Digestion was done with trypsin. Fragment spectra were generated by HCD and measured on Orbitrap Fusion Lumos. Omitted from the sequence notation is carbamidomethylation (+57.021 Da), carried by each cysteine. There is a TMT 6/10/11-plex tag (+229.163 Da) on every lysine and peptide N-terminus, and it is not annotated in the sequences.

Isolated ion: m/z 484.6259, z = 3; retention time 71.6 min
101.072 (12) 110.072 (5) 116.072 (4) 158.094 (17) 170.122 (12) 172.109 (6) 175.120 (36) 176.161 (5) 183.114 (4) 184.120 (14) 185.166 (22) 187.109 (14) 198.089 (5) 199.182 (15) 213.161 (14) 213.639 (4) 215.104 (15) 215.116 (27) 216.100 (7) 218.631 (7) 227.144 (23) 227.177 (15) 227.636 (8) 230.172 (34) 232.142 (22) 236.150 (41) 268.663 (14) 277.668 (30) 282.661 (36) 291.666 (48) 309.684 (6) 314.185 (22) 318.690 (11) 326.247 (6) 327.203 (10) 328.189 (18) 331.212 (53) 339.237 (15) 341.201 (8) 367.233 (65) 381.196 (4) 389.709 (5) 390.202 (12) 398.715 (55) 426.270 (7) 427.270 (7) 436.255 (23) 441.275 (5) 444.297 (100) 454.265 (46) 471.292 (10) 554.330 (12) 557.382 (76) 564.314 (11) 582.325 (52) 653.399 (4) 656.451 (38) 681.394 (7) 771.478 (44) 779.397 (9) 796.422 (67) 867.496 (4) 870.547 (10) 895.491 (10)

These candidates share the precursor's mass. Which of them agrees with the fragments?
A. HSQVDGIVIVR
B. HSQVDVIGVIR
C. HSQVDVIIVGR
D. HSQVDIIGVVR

Choose C, HSQVDVIIVGR. Compare the matched b and y ions: 14 for A, 17 for B, 19 for C and 14 for D.

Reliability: 0.99
Annotation:
imm. Q: 101.072
imm. H: 110.072
y1-NH3: 158.094
y1: 175.120
b1²⁺: 184.120
internal VI-CO: 185.166
internal VD-CO: 187.109
internal SQ-H2O: 198.089
internal II-CO: 199.182
internal VI: 213.161
internal VD: 215.104
y2-NH3: 215.116
internal SQ: 216.100
b2-H2O²⁺: 218.631
internal II: 227.177
b2²⁺: 227.636
whole tag: 230.172
y2: 232.142
b3-H2O²⁺: 282.661
b3²⁺: 291.666
y3-NH3: 314.185
internal VII: 326.247
internal DVI: 328.189
y3: 331.212
a1: 339.237
b4²⁺: 341.201
b1: 367.233
b5-H2O²⁺: 389.709
b5-NH3²⁺: 390.202
b5²⁺: 398.715
a2: 426.270
y4-NH3: 427.270
b2-H2O: 436.255
internal DVII: 441.275
y4: 444.297
b2: 454.265
a3: 554.330
y5: 557.382
b3-H2O: 564.314
b3: 582.325
a4: 653.399
y6: 656.451
b4: 681.394
y7: 771.478
b5-NH3: 779.397
b5: 796.422
a6: 867.496
y8: 870.547
b6: 895.491